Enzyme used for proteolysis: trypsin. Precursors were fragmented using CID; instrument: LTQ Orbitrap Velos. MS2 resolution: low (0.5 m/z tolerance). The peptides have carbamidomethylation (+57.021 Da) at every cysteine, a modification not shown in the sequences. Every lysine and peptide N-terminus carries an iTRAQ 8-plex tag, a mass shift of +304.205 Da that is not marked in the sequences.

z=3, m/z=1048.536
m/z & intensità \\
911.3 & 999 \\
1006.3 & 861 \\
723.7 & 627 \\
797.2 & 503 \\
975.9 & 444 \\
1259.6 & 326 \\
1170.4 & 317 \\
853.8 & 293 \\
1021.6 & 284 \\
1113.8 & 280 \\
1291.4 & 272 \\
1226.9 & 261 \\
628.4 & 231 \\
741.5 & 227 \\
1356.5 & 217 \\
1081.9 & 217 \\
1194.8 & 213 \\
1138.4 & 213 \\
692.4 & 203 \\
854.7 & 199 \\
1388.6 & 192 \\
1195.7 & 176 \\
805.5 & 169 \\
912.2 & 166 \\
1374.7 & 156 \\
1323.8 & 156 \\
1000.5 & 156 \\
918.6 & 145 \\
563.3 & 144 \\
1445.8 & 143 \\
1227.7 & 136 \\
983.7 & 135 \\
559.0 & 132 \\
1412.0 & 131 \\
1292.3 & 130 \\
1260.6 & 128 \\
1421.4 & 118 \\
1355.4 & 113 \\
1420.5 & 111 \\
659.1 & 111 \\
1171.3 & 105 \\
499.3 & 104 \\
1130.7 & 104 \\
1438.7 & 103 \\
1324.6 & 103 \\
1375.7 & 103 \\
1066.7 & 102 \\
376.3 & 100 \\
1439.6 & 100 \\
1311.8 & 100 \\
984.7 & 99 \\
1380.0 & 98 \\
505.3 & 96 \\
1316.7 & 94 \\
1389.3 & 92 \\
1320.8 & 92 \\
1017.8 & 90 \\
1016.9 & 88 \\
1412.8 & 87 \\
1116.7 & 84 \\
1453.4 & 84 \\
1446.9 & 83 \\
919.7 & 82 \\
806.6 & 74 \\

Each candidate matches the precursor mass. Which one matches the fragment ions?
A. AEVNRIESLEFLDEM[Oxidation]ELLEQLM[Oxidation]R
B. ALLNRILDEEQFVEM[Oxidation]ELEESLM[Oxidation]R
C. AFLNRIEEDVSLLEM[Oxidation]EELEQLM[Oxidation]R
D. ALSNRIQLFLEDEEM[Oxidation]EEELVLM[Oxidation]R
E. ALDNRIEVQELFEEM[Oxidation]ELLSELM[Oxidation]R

Pick A, AEVNRIESLEFLDEM[Oxidation]ELLEQLM[Oxidation]R.

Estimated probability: 99%
Peak assignments:
m/z 376.3: b1
m/z 505.3: b2
m/z 559.0: b7^2
m/z 563.3: y4
m/z 659.1: b9^2
m/z 692.4: y5
m/z 723.7: b10^2
m/z 797.2: b11^2
m/z 805.5: y6
m/z 806.6: y6 13C
m/z 853.8: b12^2
m/z 911.3: b13^2
m/z 918.6: y7
m/z 919.7: y7 13C
m/z 975.9: b14^2
m/z 1113.8: b16^2
m/z 1116.7: b7
m/z 1170.4: b17^2
m/z 1194.8: y9
m/z 1195.7: y9 13C
m/z 1226.9: b18^2
m/z 1291.4: b19^2
m/z 1316.7: b9
m/z 1323.8: y10
m/z 1324.6: y10 13C
m/z 1355.4: b20^2
m/z 1412.0: b21^2
m/z 1438.7: y11
m/z 1439.6: y11 13C
m/z 1445.8: b10
m/z 1446.9: b10 13C